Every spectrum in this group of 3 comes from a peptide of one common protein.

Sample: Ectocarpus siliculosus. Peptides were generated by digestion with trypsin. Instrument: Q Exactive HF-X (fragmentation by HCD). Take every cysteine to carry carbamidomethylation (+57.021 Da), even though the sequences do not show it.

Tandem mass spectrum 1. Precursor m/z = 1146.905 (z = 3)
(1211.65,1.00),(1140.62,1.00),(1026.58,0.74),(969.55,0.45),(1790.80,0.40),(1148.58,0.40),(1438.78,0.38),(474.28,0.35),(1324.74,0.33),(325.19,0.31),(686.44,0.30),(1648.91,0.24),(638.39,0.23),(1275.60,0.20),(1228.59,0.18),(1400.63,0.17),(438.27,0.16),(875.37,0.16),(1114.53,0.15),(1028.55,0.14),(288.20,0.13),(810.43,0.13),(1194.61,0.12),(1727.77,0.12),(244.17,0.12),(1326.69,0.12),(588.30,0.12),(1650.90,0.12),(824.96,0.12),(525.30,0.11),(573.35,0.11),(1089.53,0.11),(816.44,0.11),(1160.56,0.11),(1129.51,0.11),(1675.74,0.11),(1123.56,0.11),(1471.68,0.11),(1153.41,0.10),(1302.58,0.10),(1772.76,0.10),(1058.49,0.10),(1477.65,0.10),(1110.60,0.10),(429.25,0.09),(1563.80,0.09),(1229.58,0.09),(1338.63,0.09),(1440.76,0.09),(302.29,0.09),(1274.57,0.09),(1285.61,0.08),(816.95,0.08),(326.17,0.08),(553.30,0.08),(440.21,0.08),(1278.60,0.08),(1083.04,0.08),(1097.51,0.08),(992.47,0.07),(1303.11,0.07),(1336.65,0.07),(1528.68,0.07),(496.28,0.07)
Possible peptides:
1) ADKPLIGDGDM(ox)VGDAGFDPLNLANGPADLVWLR, probability 0.99
Peak annotations: [(288.20, "y2"), (474.28, "y3"), (573.35, "y4"), (686.44, "y5"), (969.55, "y8"), (1026.58, "y9"), (1140.62, "y10"), (1211.65, "y11"), (1324.74, "y12"), (1438.78, "y13"), (1648.91, "y15"), (824.96, "y15(2+)"), (525.30, "b5"), (638.39, "b6"), (810.43, "b8"), (1129.51, "b11"), (1228.59, "b12"), (1285.61, "b13"), (1400.63, "b14"), (1471.68, "b15"), (1528.68, "b16"), (1675.74, "b17"), (1790.80, "b18"), (1114.53, "b22(2+)"), (1194.61, "y11-NH3"), (816.44, "y15-NH3(2+)"), (1772.76, "b18-H2O"), (992.47, "b20-NH3(2+)"), (1275.60, "b26-NH3(2+)"), (325.19, "internal PLN"), (326.17, "internal DPL"), (438.27, "internal PLNL"), (440.21, "internal DPLN"), (496.28, "internal PLIGD"), (553.30, "internal PLIGDG")]

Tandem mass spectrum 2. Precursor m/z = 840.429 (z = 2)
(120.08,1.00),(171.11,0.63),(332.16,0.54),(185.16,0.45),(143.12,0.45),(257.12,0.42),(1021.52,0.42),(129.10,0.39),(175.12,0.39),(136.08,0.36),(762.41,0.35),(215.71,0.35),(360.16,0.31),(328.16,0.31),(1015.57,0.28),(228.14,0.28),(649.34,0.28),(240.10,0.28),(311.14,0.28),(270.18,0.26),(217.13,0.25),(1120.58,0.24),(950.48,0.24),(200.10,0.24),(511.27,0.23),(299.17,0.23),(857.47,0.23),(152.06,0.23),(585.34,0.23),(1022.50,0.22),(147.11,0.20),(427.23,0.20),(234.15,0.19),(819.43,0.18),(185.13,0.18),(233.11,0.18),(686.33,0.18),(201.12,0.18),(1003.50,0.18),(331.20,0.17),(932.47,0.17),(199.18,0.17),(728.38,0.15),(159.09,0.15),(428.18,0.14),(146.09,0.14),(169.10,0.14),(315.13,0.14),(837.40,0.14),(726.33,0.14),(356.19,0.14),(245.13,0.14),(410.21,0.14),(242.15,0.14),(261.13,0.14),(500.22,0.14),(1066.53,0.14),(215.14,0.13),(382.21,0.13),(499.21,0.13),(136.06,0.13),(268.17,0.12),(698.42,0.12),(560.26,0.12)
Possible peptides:
1) LAM(ox)IGFLGMAVQQAVD, probability 0.99
Peak annotations: [(233.11, "y2"), (560.26, "y5"), (185.13, "b2"), (332.16, "b3"), (649.34, "b6"), (762.41, "b7"), (819.43, "b8"), (950.48, "b9"), (1021.52, "b10"), (1120.58, "b11"), (268.17, "b3-CH4SO"), (427.23, "b4-H2O"), (585.34, "b6-CH4SO"), (698.42, "b7-CH4SO"), (932.47, "b9-H2O"), (1003.50, "b10-H2O"), (299.17, "internal AVQ"), (328.16, "internal QQA"), (356.19, "internal VQQ"), (120.08, "F immonium")]

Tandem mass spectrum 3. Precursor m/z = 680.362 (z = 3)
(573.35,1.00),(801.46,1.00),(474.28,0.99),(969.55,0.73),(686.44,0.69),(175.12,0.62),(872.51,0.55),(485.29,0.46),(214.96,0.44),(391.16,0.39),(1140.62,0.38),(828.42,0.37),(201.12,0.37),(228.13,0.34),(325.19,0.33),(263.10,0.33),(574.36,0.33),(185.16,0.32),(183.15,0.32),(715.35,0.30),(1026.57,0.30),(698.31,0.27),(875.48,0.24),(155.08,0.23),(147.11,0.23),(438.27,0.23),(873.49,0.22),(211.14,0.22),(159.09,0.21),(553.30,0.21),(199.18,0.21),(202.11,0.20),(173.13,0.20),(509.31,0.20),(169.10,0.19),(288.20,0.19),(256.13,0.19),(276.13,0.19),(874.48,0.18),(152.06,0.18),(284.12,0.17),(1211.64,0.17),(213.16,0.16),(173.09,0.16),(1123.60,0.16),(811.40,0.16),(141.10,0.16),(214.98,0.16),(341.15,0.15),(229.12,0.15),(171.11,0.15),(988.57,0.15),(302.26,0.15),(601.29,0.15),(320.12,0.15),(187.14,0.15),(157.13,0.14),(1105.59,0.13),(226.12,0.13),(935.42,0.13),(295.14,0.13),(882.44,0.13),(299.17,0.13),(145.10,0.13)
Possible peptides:
1) AGFDPLNLANGPADLVWLR, probability 0.99
Peak annotations: [(175.12, "y1"), (288.20, "y2"), (474.28, "y3"), (573.35, "y4"), (686.44, "y5"), (801.46, "y6"), (872.51, "y7"), (969.55, "y8"), (485.29, "y8(2+)"), (1026.57, "y9"), (1140.62, "y10"), (1211.64, "y11"), (276.13, "b3"), (391.16, "b4"), (601.29, "b6"), (715.35, "b7"), (828.42, "b8"), (1123.60, "y10-NH3"), (698.31, "b7-NH3"), (811.40, "b8-NH3"), (882.44, "b9-NH3"), (141.10, "internal PA-CO"), (155.08, "internal GP"), (169.10, "internal PA"), (183.15, "internal PL-CO"), (185.16, "internal LV-CO"), (201.12, "internal DL-CO"), (211.14, "internal PL"), (213.16, "internal LV"), (226.12, "internal GPA"), (228.13, "internal LN"), (229.12, "internal DL"), (263.10, "internal FD"), (284.12, "internal PAD"), (299.17, "internal NLA"), (320.12, "internal GFD"), (325.19, "internal PLN"), (341.15, "internal GPAD"), (438.27, "internal PLNL"), (509.31, "internal PLNLA"), (159.09, "W immonium")]

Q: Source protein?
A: Light harvesting complex protein (LHCP28, D7FPU7).

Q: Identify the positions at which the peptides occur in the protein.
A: ADKPLIGDGDMVGDAGFDPLNLANGPADLVWLR (59-91), AGFDPLNLANGPADLVWLR (73-91), LAMIGFLGMAVQQAVD (243-258).

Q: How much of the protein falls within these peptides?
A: 18% (49 of 272 residues).